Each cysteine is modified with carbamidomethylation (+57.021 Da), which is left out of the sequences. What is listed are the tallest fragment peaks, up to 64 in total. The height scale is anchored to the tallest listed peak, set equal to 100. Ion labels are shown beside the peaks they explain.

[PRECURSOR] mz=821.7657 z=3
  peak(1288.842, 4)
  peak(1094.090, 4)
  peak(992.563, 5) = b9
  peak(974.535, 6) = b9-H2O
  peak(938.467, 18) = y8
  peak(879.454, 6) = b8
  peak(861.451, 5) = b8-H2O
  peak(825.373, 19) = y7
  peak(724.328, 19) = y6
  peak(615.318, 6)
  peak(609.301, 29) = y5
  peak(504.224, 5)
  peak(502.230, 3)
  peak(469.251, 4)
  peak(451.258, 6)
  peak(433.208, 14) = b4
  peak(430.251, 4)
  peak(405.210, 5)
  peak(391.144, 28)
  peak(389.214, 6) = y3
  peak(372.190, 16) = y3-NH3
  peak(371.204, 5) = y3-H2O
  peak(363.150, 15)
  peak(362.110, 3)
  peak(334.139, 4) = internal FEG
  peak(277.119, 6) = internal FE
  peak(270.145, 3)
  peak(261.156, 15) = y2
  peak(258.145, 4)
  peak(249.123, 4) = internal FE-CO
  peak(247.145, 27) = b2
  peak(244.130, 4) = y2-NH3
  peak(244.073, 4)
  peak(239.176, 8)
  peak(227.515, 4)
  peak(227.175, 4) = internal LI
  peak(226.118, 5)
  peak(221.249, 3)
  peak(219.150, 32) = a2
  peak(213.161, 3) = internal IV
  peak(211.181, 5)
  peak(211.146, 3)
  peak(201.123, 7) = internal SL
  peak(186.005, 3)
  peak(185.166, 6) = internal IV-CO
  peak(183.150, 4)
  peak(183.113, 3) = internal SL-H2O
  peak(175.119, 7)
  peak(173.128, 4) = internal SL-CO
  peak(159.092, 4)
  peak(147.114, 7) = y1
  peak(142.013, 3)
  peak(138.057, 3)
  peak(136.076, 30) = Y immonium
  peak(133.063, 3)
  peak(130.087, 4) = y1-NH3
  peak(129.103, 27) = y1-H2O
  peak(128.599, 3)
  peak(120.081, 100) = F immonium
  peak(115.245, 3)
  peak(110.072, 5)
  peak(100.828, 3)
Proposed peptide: VFEGVFSLIVFSSLLTDGYQNK [almost certain, 99%]
Elemental formula: C116H175N25O34
Mass error: +0.8 ppm
Explained intensity: 72%
Bonds covered: 11 of 21
Protein match: Synaptogyrin-4 (SYNGR4, O95473)
Position in protein: 28-49
Organism: Homo sapiens
Neutral mass: 2462.275 Da

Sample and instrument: Source species: Homo sapiens. Sample conditions: material: ejaculated spermatozoa. Enzyme used for proteolysis: trypsin. Fragmentation by HCD.